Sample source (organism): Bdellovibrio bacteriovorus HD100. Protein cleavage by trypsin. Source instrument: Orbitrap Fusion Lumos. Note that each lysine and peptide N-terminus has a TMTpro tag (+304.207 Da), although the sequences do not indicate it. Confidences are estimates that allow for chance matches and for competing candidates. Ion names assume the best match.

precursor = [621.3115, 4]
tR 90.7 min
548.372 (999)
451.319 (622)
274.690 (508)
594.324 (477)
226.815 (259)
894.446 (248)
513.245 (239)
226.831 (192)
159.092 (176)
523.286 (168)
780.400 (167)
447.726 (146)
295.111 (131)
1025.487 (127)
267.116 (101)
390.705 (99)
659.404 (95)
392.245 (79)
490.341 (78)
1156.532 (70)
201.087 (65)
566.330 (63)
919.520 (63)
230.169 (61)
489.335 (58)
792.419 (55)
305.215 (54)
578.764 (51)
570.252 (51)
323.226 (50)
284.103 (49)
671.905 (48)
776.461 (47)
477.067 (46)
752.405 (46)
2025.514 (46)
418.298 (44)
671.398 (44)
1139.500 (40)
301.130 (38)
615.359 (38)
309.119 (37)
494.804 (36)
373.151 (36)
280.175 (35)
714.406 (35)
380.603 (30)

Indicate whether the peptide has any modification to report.
No.

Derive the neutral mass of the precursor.
That works out to 2481.217 Da: (m/z − 1.00728) × 4.

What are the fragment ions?
immonium W 159.092; AE internal 201.087; MY-CO internal 267.116; y(2)++ 274.690; MY internal 295.111; WN internal 301.130; tag ion 305.215; b(1) 392.245; y(1) 451.319; b(2) 523.286; y(2) 548.372; a(3) 566.330; b(3) 594.324; y(3)-H2O 659.404; a(4) 752.405; b(4) 780.400; b(5) 894.446; y(7) 919.520; b(6) 1025.487; b(7)-NH3 1139.500; b(7) 1156.532

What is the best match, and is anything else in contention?
SMAWNMMYMLGGGAEPK
Reliability: 99%

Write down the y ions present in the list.
y1, y2 and y7.

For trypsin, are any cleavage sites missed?
Count: 0.

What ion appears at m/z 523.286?
The peak at m/z 523.286 comes from b(2), that is, the first 2 residues (SM), charge 1+.

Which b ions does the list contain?
b1, b2, b3, b4, b5, b6 and b7.